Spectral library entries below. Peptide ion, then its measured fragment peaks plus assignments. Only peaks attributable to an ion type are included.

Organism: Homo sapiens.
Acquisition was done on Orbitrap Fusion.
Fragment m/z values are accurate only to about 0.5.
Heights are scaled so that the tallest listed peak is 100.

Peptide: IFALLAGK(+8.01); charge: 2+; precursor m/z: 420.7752
120.06	100	immonium F
137.09	19	y1-H2O
155.01	15	y1
194.08	8	y2-H2O
212.12	39	y2
233.11	52	a2
261.13	15	b2
283.10	48	y3
332.11	22	b3
396.23	30	y4
397.21	6	y4 isotope
417.25	3	a4
445.18	5	b4
509.27	13	y5
540.32	5	b5-H2O
580.40	30	y6
581.43	7	y6 isotope
727.42	14	y7
728.36	6	y7 isotope
Reliability: confident

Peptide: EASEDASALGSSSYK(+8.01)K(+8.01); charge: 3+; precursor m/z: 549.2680
137.13	62	y1-H2O
155.09	44	y1
173.10	27	a2
183.08	19	b2-H2O
201.09	11	b2
270.07	12	b3-H2O
291.23	14	y2
381.04	13	b8++
443.27	14	y8++
454.24	12	y3
522.42	19	y10++
558.10	12	y11++
628.31	17	y5
715.34	16	y6
754.37	11	y7-H2O
772.37	100	y7
773.34	27	y7 isotope
885.45	41	y8
886.40	19	y8 isotope
956.51	20	y9
1043.56	15	y10
Reliability: confident

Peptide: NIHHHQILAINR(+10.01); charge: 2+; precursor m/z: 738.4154
185.13	27	y1
200.13	12	a2
299.14	10	y2
347.20	25	b3-H2O
365.15	39	b3
366.13	8	b3 isotope
384.25	7	b6++
394.20	9	y3-H2O
474.31	14	a4
483.37	10	y4
487.97	16	y8++
502.27	16	b4
556.47	33	y9++
596.42	13	y5
611.35	7	a5
625.02	40	y10++
681.46	11	y11++
709.47	18	y6
710.44	8	y6 isotope
729.69	40	precursor-H2O++
767.38	8	b6
820.45	7	y7-NH3
837.52	50	y7
838.54	16	y7 isotope
956.55	9	y8-H2O
974.55	100	y8
975.53	42	y8 isotope
1111.57	64	y9
1112.59	36	y9 isotope
1248.61	9	y10
Reliability: confident